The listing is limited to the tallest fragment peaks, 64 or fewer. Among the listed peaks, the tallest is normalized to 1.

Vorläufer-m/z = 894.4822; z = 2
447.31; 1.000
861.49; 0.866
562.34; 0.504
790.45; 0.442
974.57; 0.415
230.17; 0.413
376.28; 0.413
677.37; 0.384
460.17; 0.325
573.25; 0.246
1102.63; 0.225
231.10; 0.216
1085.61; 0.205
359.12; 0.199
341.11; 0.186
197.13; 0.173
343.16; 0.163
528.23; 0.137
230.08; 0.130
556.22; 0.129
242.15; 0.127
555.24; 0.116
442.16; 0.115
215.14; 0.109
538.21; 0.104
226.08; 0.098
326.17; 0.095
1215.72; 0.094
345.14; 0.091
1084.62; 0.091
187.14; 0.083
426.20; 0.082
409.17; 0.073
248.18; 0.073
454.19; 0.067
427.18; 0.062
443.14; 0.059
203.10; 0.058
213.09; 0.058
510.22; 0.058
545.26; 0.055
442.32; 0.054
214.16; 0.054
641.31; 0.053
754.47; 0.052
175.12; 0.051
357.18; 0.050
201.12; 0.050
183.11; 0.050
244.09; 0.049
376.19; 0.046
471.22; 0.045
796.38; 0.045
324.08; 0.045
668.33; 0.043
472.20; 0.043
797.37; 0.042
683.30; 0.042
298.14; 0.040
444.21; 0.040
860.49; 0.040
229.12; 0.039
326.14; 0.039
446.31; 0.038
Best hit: ITENDIQIALDDAK[+229.1629]
ID confidence: almost certain
Next best: none close
Chemical formula: C74[13C]4H131N18[15N]O28
Explained intensity: 85%
Species: Homo sapiens
Measured neutral mass: 1786.950 Da
Ion assignments: y_2 at 447.31, y_6 at 861.49, y_3 at 562.34, y_5 at 790.45, y_7 at 974.57, whole tag at 230.17, y_1 at 376.28, y_4 at 677.37, internal TEND at 460.17, b_5 at 573.25, y_8 at 1102.63, internal TE at 231.10, y_8-NH3 at 1085.61, internal END at 359.12, internal END-H2O at 341.11, b_2-H2O at 197.13, internal NDI at 343.16, internal ND at 230.08, b_5-NH3 at 556.22, internal IQ at 242.15, b_5-H2O at 555.24, b_2 at 215.14, internal EN-H2O at 226.08, b_3-H2O at 326.17, y_9 at 1215.72, internal TEN at 345.14, y_8-H2O at 1084.62, a_2 at 187.14, internal TE-CO at 203.10, internal TE-H2O at 213.09, a_5 at 545.26, internal IQ-CO at 214.16, internal DIQ at 357.18, internal DI-CO at 201.12, internal EN at 244.09, internal NDIQ at 471.22, b_7-H2O at 796.38, b_6-H2O at 668.33, internal ENDI at 472.20, b_7-NH3 at 797.37, internal DI at 229.12

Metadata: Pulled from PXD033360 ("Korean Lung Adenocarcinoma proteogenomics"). The origin of the sample is Homo sapiens. Sample details: material: lung tissue; clinical group: never-smoker lung adenocarcinoma without EGFR or ALK alteration; extract: tryptic peptides, high-pH reversed-phase fraction, global proteome; fraction: 12. The proteins underwent trypsin digestion. Note that the data were acquired on Q Exactive with HCD fragmentation.